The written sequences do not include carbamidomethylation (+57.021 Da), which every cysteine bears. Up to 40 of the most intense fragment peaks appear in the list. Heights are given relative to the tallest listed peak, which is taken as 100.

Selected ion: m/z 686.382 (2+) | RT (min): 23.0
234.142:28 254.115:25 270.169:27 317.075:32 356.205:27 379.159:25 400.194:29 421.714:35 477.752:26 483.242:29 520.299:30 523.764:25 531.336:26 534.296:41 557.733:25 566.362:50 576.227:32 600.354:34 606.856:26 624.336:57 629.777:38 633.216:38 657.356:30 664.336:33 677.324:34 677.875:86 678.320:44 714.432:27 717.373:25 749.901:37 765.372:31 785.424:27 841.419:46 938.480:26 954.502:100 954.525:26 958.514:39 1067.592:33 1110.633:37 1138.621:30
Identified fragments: no assignments
Interpretation: no confident match
Neutral mass: 1370.749 Da

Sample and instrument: Taxonomy: Homo sapiens. Sample conditions: strain: HIEC-6; treatment: control IgG pull-down; extract: immunoprecipitation. Proteins were proteolysed with trypsin. Run on Bruker Daltonics timsTOF series.